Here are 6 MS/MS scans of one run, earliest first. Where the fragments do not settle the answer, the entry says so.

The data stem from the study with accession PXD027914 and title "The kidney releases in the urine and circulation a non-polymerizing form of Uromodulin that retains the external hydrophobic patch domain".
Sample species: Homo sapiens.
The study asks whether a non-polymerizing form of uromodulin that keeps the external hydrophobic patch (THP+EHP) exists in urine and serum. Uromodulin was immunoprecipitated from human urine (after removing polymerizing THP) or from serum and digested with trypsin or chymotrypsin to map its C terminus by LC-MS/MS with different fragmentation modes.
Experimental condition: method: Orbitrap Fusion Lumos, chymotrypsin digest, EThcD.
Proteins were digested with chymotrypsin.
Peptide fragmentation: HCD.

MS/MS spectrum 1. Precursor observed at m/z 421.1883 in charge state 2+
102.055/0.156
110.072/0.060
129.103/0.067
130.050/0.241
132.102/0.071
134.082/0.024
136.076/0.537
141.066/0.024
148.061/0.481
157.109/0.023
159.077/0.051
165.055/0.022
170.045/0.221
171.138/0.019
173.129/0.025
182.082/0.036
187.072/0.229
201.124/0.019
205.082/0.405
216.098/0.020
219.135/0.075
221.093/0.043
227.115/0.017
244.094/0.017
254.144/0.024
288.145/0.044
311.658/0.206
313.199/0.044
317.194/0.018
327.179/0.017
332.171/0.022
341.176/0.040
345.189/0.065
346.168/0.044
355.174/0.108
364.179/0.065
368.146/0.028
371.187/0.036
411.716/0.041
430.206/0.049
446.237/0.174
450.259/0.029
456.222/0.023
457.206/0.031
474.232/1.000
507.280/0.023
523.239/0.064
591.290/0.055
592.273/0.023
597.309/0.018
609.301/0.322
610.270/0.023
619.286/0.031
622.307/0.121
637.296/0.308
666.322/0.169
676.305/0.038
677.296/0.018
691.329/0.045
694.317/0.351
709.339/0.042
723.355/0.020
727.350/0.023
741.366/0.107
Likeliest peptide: RSTEYGE, very strong
Elemental formula: C34H52N10O15
Explained intensity: 69%
Bond coverage: 4 of 6
Specificity: one end was not made by the enzyme
Interpreted peaks:
102.055/0.156 (imm(E))
110.072/0.060 (none)
129.103/0.067 (none)
130.050/0.241 (y1-18)
132.102/0.071 (none)
134.082/0.024 (none)
136.076/0.537 (imm(Y))
141.066/0.024 (none)
148.061/0.481 (y1)
157.109/0.023 (none)
159.077/0.051 (none)
165.055/0.022 (none)
170.045/0.221 (none)
171.138/0.019 (none)
173.129/0.025 (none)
182.082/0.036 (none)
187.072/0.229 (y2-18)
201.124/0.019 (none)
205.082/0.405 (y2)
216.098/0.020 (none)
219.135/0.075 (none)
221.093/0.043 (YG internal)
227.115/0.017 (b2-17)
244.094/0.017 (none)
254.144/0.024 (none)
288.145/0.044 (none)
311.658/0.206 (none)
313.199/0.044 (none)
317.194/0.018 (a3)
327.179/0.017 (b3-18)
332.171/0.022 (none)
341.176/0.040 (none)
345.189/0.065 (b3)
346.168/0.044 (none)
355.174/0.108 (none)
364.179/0.065 (none)
368.146/0.028 (y3)
371.187/0.036 (none)
411.716/0.041 (none)
430.206/0.049 (none)
446.237/0.174 (a4)
450.259/0.029 (none)
456.222/0.023 (b4-18)
457.206/0.031 (b4-17)
474.232/1.000 (b4)
507.280/0.023 (none)
523.239/0.064 (none)
591.290/0.055 (none)
592.273/0.023 (none)
597.309/0.018 (none)
609.301/0.322 (a5)
610.270/0.023 (none)
619.286/0.031 (b5-18)
622.307/0.121 (none)
637.296/0.308 (b5)
666.322/0.169 (a6)
676.305/0.038 (b6-18)
677.296/0.018 (b6-17)
691.329/0.045 (none)
694.317/0.351 (b6)
709.339/0.042 (none)
723.355/0.020 (none)
727.350/0.023 (none)
741.366/0.107 (none)

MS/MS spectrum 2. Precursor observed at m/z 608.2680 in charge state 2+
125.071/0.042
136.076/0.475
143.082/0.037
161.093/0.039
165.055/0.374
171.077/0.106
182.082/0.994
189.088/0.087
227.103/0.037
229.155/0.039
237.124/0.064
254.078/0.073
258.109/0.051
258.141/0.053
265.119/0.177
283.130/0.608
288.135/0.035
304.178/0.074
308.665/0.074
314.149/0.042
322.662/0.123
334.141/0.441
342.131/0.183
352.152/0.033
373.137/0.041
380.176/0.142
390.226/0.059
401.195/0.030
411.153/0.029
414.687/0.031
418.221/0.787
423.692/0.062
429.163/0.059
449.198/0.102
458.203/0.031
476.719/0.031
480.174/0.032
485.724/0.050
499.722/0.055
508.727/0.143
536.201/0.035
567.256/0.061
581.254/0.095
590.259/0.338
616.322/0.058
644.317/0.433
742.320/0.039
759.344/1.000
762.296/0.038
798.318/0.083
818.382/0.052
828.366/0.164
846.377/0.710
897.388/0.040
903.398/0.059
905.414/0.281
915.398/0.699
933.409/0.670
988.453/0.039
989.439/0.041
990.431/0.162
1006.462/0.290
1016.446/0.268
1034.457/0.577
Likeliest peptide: RFNPEDSSTY, very strong
Elemental formula: C52H74N14O20
Explained intensity: 79%
Bond coverage: 7 of 9
Specificity: one end was not made by the enzyme
Interpreted peaks:
125.071/0.042 (none)
136.076/0.475 (imm(Y))
143.082/0.037 (none)
161.093/0.039 (ST-28 internal)
165.055/0.374 (none)
171.077/0.106 (ST-18 internal)
182.082/0.994 (y1)
189.088/0.087 (ST internal)
227.103/0.037 (PE internal)
229.155/0.039 (none)
237.124/0.064 (none)
254.078/0.073 (none)
258.109/0.051 (none)
258.141/0.053 (none)
265.119/0.177 (y2-18)
283.130/0.608 (y2)
288.135/0.035 (none)
304.178/0.074 (b2)
308.665/0.074 (none)
314.149/0.042 (b5-17(2+))
322.662/0.123 (b5(2+))
334.141/0.441 (none)
342.131/0.183 (PED internal)
352.152/0.033 (y3-18)
373.137/0.041 (none)
380.176/0.142 (b6(2+))
390.226/0.059 (a3)
401.195/0.030 (b3-17)
411.153/0.029 (none)
414.687/0.031 (b7-18(2+))
418.221/0.787 (b3)
423.692/0.062 (b7(2+))
429.163/0.059 (PEDS internal)
449.198/0.102 (none)
458.203/0.031 (b8-18(2+))
476.719/0.031 (none)
480.174/0.032 (none)
485.724/0.050 (none)
499.722/0.055 (none)
508.727/0.143 (b9-18(2+))
536.201/0.035 (none)
567.256/0.061 (none)
581.254/0.095 (none)
590.259/0.338 (none)
616.322/0.058 (a5)
644.317/0.433 (b5)
742.320/0.039 (b6-17)
759.344/1.000 (b6)
762.296/0.038 (none)
798.318/0.083 (y7)
818.382/0.052 (a7)
828.366/0.164 (b7-18)
846.377/0.710 (b7)
897.388/0.040 (none)
903.398/0.059 (none)
905.414/0.281 (a8)
915.398/0.699 (b8-18)
933.409/0.670 (b8)
988.453/0.039 (none)
989.439/0.041 (none)
990.431/0.162 (none)
1006.462/0.290 (a9)
1016.446/0.268 (b9-18)
1034.457/0.577 (b9)

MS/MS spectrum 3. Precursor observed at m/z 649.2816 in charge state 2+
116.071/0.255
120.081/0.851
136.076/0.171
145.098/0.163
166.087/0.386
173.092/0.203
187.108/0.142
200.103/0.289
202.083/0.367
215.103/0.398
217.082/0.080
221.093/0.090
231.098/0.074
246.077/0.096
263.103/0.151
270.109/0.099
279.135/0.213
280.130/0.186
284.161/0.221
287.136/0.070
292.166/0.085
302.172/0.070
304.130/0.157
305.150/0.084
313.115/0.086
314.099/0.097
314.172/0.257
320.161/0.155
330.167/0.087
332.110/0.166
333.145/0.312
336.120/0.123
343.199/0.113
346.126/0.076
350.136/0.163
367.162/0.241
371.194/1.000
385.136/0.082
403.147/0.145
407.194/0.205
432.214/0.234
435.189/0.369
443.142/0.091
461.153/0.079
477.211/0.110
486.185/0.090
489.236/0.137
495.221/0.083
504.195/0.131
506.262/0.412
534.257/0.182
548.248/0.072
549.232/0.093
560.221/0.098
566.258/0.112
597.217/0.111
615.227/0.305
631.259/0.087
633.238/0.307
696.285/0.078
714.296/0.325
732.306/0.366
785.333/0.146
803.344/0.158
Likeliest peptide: ATN(deam)DTEVAQSNF, strong
Elemental formula: C53H80N14O24
Explained intensity: 51%
Bond coverage: 9 of 11
Interpreted peaks:
116.071/0.255 (none)
120.081/0.851 (imm(F))
136.076/0.171 (none)
145.098/0.163 (a2)
166.087/0.386 (y1)
173.092/0.203 (b2)
187.108/0.142 (none)
200.103/0.289 (AQ internal)
202.083/0.367 (SN internal)
215.103/0.398 (none)
217.082/0.080 (TN(deam) internal)
221.093/0.090 (none)
231.098/0.074 (TE internal)
246.077/0.096 (none)
263.103/0.151 (y2-17)
270.109/0.099 (b3-18)
279.135/0.213 (none)
280.130/0.186 (y2)
284.161/0.221 (none)
287.136/0.070 (AQS internal)
292.166/0.085 (none)
302.172/0.070 (none)
304.130/0.157 (none)
305.150/0.084 (none)
313.115/0.086 (none)
314.099/0.097 (TN(deam)D-18 internal)
314.172/0.257 (none)
320.161/0.155 (none)
330.167/0.087 (TEV internal)
332.110/0.166 (TN(deam)D internal)
333.145/0.312 (none)
336.120/0.123 (none)
343.199/0.113 (none)
346.126/0.076 (DTE internal)
350.136/0.163 (y3-17)
367.162/0.241 (y3)
371.194/1.000 (none)
385.136/0.082 (b4-18)
403.147/0.145 (b4)
407.194/0.205 (none)
432.214/0.234 (none)
435.189/0.369 (none)
443.142/0.091 (none)
461.153/0.079 (N(deam)DTE internal)
477.211/0.110 (y4-18)
486.185/0.090 (b5-18)
489.236/0.137 (none)
495.221/0.083 (y4)
504.195/0.131 (b5)
506.262/0.412 (none)
534.257/0.182 (none)
548.248/0.072 (y5-18)
549.232/0.093 (y5-17)
560.221/0.098 (none)
566.258/0.112 (y5)
597.217/0.111 (none)
615.227/0.305 (b6-18)
631.259/0.087 (none)
633.238/0.307 (b6)
696.285/0.078 (none)
714.296/0.325 (b7-18)
732.306/0.366 (b7)
785.333/0.146 (b8-18)
803.344/0.158 (b8)

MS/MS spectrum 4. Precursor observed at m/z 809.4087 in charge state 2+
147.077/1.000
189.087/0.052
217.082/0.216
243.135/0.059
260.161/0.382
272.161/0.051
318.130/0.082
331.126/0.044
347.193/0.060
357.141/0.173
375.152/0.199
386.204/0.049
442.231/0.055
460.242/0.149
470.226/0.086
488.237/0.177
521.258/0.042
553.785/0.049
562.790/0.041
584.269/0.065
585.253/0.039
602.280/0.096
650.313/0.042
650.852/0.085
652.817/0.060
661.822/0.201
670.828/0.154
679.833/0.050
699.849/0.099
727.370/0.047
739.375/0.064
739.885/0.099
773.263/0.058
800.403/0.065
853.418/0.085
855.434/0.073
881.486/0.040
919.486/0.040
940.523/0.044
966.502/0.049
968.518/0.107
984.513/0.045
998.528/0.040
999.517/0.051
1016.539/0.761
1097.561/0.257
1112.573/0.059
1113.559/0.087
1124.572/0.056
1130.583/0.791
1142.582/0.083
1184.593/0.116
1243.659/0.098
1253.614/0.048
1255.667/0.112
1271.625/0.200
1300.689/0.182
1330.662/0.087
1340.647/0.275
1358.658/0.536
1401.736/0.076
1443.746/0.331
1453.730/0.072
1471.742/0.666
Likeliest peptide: TDTGINPRIESSSLQ, very strong
Elemental formula: C66H112N20O27
Explained intensity: 87%
Bond coverage: 13 of 14
Specificity: one end was not made by the enzyme
Interpreted peaks:
147.077/1.000 (y1)
189.087/0.052 (a2)
217.082/0.216 (b2)
243.135/0.059 (y2-17)
260.161/0.382 (y2)
272.161/0.051 (TGI internal)
318.130/0.082 (b3)
331.126/0.044 (none)
347.193/0.060 (y3)
357.141/0.173 (b4-18)
375.152/0.199 (b4)
386.204/0.049 (TGIN internal)
442.231/0.055 (none)
460.242/0.149 (a5)
470.226/0.086 (b5-18)
488.237/0.177 (b5)
521.258/0.042 (y5)
553.785/0.049 (none)
562.790/0.041 (none)
584.269/0.065 (b6-18)
585.253/0.039 (b6-17)
602.280/0.096 (b6)
650.313/0.042 (none)
650.852/0.085 (y12(2+))
652.817/0.060 (none)
661.822/0.201 (none)
670.828/0.154 (b13-18(2+))
679.833/0.050 (b13(2+))
699.849/0.099 (none)
727.370/0.047 (b14-18(2+))
739.375/0.064 (none)
739.885/0.099 (none)
773.263/0.058 (none)
800.403/0.065 (p-18(2+))
853.418/0.085 (none)
855.434/0.073 (b8)
881.486/0.040 (none)
919.486/0.040 (y8)
940.523/0.044 (a9)
966.502/0.049 (none)
968.518/0.107 (b9)
984.513/0.045 (none)
998.528/0.040 (y9-18)
999.517/0.051 (y9-17)
1016.539/0.761 (y9)
1097.561/0.257 (b10)
1112.573/0.059 (y10-18)
1113.559/0.087 (y10-17)
1124.572/0.056 (none)
1130.583/0.791 (y10)
1142.582/0.083 (none)
1184.593/0.116 (b11)
1243.659/0.098 (y11)
1253.614/0.048 (b12-18)
1255.667/0.112 (none)
1271.625/0.200 (b12)
1300.689/0.182 (y12)
1330.662/0.087 (a13)
1340.647/0.275 (b13-18)
1358.658/0.536 (b13)
1401.736/0.076 (y13)
1443.746/0.331 (a14)
1453.730/0.072 (b14-18)
1471.742/0.666 (b14)

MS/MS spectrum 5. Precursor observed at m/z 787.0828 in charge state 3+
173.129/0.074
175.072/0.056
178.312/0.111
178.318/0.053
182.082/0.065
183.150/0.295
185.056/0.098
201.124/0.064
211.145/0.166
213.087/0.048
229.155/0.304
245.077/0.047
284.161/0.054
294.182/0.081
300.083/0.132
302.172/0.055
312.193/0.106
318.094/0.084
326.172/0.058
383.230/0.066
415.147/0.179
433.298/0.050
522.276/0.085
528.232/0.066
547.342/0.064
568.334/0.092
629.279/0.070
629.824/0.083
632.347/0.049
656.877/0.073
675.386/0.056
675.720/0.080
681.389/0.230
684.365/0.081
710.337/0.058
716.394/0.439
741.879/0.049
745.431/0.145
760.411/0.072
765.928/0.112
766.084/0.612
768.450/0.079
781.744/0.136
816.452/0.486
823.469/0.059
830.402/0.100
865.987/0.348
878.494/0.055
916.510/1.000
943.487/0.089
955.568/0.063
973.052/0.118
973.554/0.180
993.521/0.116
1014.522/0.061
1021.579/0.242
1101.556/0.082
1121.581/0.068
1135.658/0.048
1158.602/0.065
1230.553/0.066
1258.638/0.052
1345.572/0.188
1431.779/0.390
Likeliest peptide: DSDPITVTVPVEVSRKNPKFM, strong
Elemental formula: C104H171N27O33S
Explained intensity: 61%
Bond coverage: 8 of 20
Specificity: one end was not made by the enzyme
Interpreted peaks:
173.129/0.074 (TV-28 internal)
175.072/0.056 (a2)
178.312/0.111 (none)
178.318/0.053 (none)
182.082/0.065 (none)
183.150/0.295 (PI-28 internal)
185.056/0.098 (b2-18)
201.124/0.064 (TV internal)
211.145/0.166 (PI internal)
213.087/0.048 (DP internal)
229.155/0.304 (none)
245.077/0.047 (none)
284.161/0.054 (TVT-18 internal)
294.182/0.081 (PIT-18 internal)
300.083/0.132 (b3-18)
302.172/0.055 (TVT internal)
312.193/0.106 (PIT internal)
318.094/0.084 (b3)
326.172/0.058 (DPI internal)
383.230/0.066 (none)
415.147/0.179 (b4)
433.298/0.050 (none)
522.276/0.085 (y4)
528.232/0.066 (b5)
547.342/0.064 (none)
568.334/0.092 (none)
629.279/0.070 (b6)
629.824/0.083 (none)
632.347/0.049 (none)
656.877/0.073 (none)
675.386/0.056 (none)
675.720/0.080 (none)
681.389/0.230 (y18(3+))
684.365/0.081 (none)
710.337/0.058 (b7-18)
716.394/0.439 (y12(2+))
741.879/0.049 (none)
745.431/0.145 (none)
760.411/0.072 (none)
765.928/0.112 (y13(2+))
766.084/0.612 (none)
768.450/0.079 (none)
781.744/0.136 (none)
816.452/0.486 (y14(2+))
823.469/0.059 (none)
830.402/0.100 (none)
865.987/0.348 (y15(2+))
878.494/0.055 (none)
916.510/1.000 (y16(2+))
943.487/0.089 (none)
955.568/0.063 (none)
973.052/0.118 (y17(2+))
973.554/0.180 (y17(2+) iso1)
993.521/0.116 (none)
1014.522/0.061 (none)
1021.579/0.242 (y18(2+))
1101.556/0.082 (none)
1121.581/0.068 (none)
1135.658/0.048 (none)
1158.602/0.065 (none)
1230.553/0.066 (none)
1258.638/0.052 (none)
1345.572/0.188 (none)
1431.779/0.390 (y12)

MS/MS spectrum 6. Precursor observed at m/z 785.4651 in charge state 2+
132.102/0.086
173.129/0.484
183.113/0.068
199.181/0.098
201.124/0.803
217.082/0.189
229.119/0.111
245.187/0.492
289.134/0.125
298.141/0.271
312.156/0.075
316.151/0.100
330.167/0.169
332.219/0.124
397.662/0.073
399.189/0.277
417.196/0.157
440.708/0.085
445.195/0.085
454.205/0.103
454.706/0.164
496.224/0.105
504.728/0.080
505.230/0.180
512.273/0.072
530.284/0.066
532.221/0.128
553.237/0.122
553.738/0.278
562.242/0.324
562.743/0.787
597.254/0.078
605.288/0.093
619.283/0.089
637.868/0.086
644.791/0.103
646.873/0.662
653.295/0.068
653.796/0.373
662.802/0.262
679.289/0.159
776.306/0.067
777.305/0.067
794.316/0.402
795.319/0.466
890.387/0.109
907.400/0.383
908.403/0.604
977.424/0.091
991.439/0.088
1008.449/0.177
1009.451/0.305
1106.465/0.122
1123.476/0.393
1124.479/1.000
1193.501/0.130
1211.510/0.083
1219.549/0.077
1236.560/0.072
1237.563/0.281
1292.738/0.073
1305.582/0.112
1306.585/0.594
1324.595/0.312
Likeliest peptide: not identified